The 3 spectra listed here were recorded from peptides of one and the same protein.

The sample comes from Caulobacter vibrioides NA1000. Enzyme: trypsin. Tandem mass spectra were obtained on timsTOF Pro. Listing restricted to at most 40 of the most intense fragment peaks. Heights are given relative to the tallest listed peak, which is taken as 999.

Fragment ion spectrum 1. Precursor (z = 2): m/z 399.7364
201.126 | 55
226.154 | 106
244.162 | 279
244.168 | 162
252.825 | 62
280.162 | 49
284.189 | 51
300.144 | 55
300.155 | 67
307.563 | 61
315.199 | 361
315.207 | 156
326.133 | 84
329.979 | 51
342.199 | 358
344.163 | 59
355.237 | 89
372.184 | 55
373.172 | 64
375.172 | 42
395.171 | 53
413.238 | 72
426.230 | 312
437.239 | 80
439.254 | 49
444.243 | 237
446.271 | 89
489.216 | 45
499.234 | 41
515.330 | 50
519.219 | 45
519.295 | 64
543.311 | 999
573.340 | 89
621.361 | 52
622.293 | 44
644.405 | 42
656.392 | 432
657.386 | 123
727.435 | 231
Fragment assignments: 226.154 y2-H2O, 244.168 y2, 300.155 internal VEA, 315.199 y3, 342.199 internal IVE, 355.237 b4, 413.238 internal AIVE, 426.230 y4-H2O, 444.243 y4, 543.311 y5, 656.392 y6, 727.435 y7
Suggested sequence: AAIVEAPK
P(correct): 99%

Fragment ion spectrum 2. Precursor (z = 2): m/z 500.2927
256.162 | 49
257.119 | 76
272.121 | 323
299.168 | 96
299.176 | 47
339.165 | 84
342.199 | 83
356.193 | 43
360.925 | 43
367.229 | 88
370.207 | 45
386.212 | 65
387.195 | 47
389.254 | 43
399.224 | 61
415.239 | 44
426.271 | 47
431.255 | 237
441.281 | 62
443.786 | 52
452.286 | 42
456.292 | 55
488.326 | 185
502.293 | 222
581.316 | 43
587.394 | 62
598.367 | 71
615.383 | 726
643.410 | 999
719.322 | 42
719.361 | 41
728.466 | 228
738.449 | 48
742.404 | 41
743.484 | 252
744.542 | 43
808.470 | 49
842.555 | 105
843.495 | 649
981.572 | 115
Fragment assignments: 272.121 b3, 299.168 internal LAN, 342.199 internal N[+0.9840]IL, 356.193 internal ANAV, 370.207 internal LANA, 431.255 y4, 502.293 y5, 598.367 y6-NH3, 615.383 y6, 728.466 y7, 843.495 y8
Suggested sequence: GVN[+0.9840]ILANAVK
P(correct): 99%

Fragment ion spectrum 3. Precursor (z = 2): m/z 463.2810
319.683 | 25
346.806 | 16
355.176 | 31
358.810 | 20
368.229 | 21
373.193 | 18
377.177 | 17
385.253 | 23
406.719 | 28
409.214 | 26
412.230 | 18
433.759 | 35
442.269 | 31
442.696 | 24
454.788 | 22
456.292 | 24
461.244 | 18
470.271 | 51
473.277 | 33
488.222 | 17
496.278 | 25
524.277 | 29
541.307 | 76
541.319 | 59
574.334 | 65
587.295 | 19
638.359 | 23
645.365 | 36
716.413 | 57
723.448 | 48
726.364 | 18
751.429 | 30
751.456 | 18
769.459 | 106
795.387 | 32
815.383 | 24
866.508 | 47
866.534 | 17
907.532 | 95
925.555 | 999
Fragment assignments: 319.683 b6²⁺, 368.229 y3-NH3, 385.253 y3, 456.292 y4, 470.271 b4, 524.277 b5-NH3, 541.307 b5, 638.359 b6, 769.459 y7, 925.555 prec
Suggested sequence: RALQ[+0.9840]APIR
P(correct): 90%

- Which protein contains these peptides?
  Chaperonin GroEL (groEL, B8H163).

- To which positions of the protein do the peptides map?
  GVNILANAVK (19-28), RALQAPIR (445-452), AAIVEAPK (520-527).

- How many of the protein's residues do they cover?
  The peptides cover 26 of the 547 residues, i.e. 5%.